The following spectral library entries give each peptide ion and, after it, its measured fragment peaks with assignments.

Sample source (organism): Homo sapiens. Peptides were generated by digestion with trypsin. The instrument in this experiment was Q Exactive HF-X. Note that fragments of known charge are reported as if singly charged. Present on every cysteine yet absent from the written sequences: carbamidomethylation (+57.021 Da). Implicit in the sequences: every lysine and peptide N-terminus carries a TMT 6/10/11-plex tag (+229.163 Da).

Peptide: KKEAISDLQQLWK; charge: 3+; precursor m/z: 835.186
(101.0711,96) "imm. Q"
(102.0551,121) "imm. E"
(110.0715,129)
(120.0811,76)
(136.0760,88)
(141.1025,168)
(155.1263,105)
(156.1236,103)
(158.1301,62)
(158.1365,103)
(159.0921,53) "imm. W"
(169.0976,219)
(173.1500,97)
(175.1194,62)
(175.1568,54)
(176.1600,75)
(186.1534,58)
(188.1601,66)
(201.0875,89)
(212.1035,70)
(230.1708,999) "tag ion"
(241.0825,54)
(248.1814,94)
(298.1388,163)
(376.2767,480) "y1+"
(463.3087,74)
(542.2106,104)
(562.3566,347) "y2+"
(587.4291,69) "b1+"
(675.4412,165) "y3+"
(688.0167,51)
(803.5002,99) "y4+"
(820.5677,161)
(935.5950,66)
(1044.6440,108) "y6+"
(1073.7312,183) "b3+"
(1098.6593,135)
(1116.7732,63) "a4+"
(1144.7689,163) "b4+"
(1229.8580,99) "a5+"
(1257.8538,114) "b5+"
(1261.7238,81)
(1302.7885,90)
(1421.7552,68)
(1433.9127,75)
(1459.9133,817) "b7+"
(1548.9412,79)
(1632.8507,148)
(1673.0692,58) "a9+"
(1689.8722,232)
(1701.0573,252) "b9+"
(1801.1183,62) "a10+"
(1802.9568,59)
(1829.1157,248) "b10+"
(1942.1987,104) "b11+"
(2329.4014,99)
(2346.4236,446)
(2349.4326,181)
(2486.5295,137)
(2503.5566,998) "precursor+"
(3250.9341,74)
(3377.9995,58)
(3435.0491,68)
(3534.1223,57)
Probability correct: 99%

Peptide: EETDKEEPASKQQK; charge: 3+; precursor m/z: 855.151
(155.1264,22)
(156.1236,22)
(158.1308,11)
(158.1366,22)
(173.1502,16)
(176.1602,15)
(214.6250,11)
(230.1711,186) "tag ion"
(331.2189,12) "a1+"
(359.2139,19) "b1+"
(376.2770,43) "y1+"
(488.2564,18) "b2+"
(504.3353,15) "y2+"
(632.3950,17) "y3+"
(653.3777,16)
(704.3326,63) "b4+"
(989.6531,14) "y4+"
(1076.6866,23) "y5+"
(1087.6488,22)
(1162.6385,14) "a6+"
(1190.6360,37) "b6+"
(1244.7761,153) "y7+"
(1291.6818,30) "a7+"
(1319.6779,83) "b7+"
(1356.8069,10)
(1373.8193,18) "y8+"
(1552.7736,44)
(1555.7856,12)
(1702.9957,19)
(1706.0017,22)
(1860.1226,124) "y10+"
(2060.1138,17) "b12+"
(2076.1985,14) "y12+"
(2188.1797,18) "b13+"
(2206.1938,14)
(2249.1882,26)
(2253.2083,12)
(2334.2866,36)
(2389.3035,71)
(2391.3108,40)
(2406.3215,307)
(2409.3306,279)
(2519.4192,25)
(2546.4348,80)
(2563.4539,999) "precursor+"
Probability correct: 99%